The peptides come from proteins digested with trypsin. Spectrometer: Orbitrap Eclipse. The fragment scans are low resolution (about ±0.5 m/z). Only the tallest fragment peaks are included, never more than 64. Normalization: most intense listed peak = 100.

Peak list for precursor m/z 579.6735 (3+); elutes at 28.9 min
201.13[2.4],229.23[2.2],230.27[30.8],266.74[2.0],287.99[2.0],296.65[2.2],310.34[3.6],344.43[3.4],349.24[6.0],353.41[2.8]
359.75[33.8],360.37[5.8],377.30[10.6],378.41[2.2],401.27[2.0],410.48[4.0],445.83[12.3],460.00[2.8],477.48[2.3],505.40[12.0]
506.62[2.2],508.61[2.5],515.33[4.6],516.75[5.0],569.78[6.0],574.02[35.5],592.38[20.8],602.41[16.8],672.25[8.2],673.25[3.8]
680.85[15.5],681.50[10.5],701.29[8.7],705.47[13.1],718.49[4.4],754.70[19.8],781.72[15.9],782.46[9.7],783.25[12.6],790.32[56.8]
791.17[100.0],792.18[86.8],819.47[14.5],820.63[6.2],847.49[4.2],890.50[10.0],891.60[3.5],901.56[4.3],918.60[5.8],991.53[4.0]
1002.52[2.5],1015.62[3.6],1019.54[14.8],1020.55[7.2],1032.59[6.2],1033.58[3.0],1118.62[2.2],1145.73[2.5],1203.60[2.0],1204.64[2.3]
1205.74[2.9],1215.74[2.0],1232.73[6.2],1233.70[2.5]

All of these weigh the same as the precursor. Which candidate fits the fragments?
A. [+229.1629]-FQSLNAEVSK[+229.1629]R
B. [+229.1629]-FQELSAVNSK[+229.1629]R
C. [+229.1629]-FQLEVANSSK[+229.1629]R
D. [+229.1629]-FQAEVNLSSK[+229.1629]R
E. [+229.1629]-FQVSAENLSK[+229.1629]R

A: [+229.1629]-FQSLNAEVSK[+229.1629]R.

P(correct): 99%
Peaks accounted for:
mz,ion
266.74,y2++
310.34,y3++
349.24,a1+
359.75,y4++
377.30,b1+
378.41,b1+ iso1
410.48,b5++
445.83,b6++
460.00,y6++
505.40,b2+
515.33,y2-NH3+
516.75,y7++
592.38,b3+
602.41,y3-NH3+
680.85,y10++
705.47,b4+
718.49,y4+
819.47,b5+
820.63,b5+ iso1
847.49,y5+
890.50,b6+
891.60,b6+ iso1
901.56,y6-NH3+
918.60,y6+
1002.52,b7-NH3+
1015.62,y7-NH3+
1019.54,b7+
1020.55,b7+ iso1
1032.59,y7+
1033.58,y7+ iso1
1118.62,b8+
1145.73,y8+
1205.74,b9+
1215.74,y9-NH3+
1232.73,y9+
1233.70,y9+ iso1